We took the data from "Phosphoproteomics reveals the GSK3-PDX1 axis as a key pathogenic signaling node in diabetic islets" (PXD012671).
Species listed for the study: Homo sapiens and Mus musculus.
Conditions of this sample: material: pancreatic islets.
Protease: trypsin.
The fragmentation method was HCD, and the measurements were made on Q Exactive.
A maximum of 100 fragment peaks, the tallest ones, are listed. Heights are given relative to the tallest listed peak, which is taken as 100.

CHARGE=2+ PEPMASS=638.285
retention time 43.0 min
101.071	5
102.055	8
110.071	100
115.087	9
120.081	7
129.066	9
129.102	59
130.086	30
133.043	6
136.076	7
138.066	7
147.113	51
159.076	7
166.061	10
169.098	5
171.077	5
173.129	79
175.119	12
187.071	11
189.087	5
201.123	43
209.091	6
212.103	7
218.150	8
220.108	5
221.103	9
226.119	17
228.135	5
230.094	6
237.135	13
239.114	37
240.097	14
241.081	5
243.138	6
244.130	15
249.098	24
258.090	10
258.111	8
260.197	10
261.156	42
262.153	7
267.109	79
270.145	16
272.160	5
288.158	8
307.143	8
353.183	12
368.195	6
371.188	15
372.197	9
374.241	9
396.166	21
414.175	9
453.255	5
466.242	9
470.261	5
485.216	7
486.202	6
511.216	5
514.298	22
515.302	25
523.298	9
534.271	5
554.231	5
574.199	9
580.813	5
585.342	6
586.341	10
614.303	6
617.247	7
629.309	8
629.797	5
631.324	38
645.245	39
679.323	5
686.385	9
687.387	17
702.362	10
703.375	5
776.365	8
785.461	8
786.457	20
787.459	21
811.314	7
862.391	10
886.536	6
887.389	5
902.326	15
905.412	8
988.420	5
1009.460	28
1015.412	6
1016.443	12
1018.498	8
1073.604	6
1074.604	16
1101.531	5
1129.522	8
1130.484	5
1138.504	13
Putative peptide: HEFC(+57.02)APC(+57.02)INK
Conf.: 99%
PTMs: carbamidomethylation on C4 and carbamidomethylation on C7
Molecular formula: C54H82N16O16S2
Theoretical neutral mass: 1274.5536 Da
Share of listed intensity explained: 49%
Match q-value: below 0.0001
Protein: E3 ubiquitin-protein ligase DTX3L (DTX3L, Q8TDB6)
Location: 579-588
Species: Homo sapiens
Observed mass: 1274.555 Da
Order not shown by the fragments: none
What each peak is: 102.06 Imm-E, 110.07 Imm-H, 120.08 Imm-F, 129.10 y1-H2O+, 130.09 y1-NH3+, 133.04 Imm-C(cam), 147.11 y1+, 169.10 int. AP, 228.14 int. IN, 230.09 int. PC(+57.02)-CO, 239.11 a2+, 244.13 y2-NH3+, 249.10 b2-H2O+, 258.09 int. PC(+57.02), 261.16 y2+, 267.11 b2+, 374.24 y3+, 396.17 b3-H2O+, 414.18 b3+, 485.22 int. PC(+57.02)IN, 534.27 y4+, 614.30 y5-NH3+, 617.25 a5+, 631.32 y5+, 645.25 b5+, 702.36 y6+, 862.39 y7+, 902.33 b7+, 1009.46 y8+, 1015.41 b8+, 1138.50 y9+